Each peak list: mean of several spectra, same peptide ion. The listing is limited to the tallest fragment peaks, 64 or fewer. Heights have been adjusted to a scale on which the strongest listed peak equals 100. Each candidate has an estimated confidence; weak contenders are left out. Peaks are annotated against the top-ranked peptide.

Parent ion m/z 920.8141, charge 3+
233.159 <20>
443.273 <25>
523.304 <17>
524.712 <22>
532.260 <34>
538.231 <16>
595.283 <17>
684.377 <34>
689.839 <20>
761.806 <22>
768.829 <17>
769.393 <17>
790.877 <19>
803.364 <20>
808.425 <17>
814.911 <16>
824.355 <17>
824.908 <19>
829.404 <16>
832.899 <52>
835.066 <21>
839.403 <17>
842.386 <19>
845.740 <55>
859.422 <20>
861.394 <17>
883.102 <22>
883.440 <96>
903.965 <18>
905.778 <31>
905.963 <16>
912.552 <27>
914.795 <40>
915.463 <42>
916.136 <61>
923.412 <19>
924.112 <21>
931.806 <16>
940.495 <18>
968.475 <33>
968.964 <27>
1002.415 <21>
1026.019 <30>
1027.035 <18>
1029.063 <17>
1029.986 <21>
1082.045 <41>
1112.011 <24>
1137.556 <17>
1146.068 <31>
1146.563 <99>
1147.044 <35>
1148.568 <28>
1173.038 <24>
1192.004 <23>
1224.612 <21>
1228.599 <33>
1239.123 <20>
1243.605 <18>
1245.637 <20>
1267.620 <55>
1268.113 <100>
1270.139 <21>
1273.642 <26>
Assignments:
- 538.231: y4
- 883.440: y7
- 689.839: y11 2+
- 790.877: y13 2+
- 903.965: y15 2+
- 968.475: y16 2+
- 1082.045: y18 2+
- 1146.068: y19 2+
- 1239.123: y20 2+
- 1267.620: y21 2+
- 883.102: y22 3+
- 1137.556: y19-NH3 2+
- 808.425: b7-NH3
- 914.795: precursor-H2O 3+
- 968.964: y16 2+ iso1
- 1268.113: y21 2+ iso1
Match: IIGWQNIELISDRPLETMLN[+0.9840]EFK [90%]
Order not fixed by the main ion series: N6-I7, S11-D12, R13-E16, T17-L19, N20-K23

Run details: The biological source of the sample is Zea mays. These are CID spectra.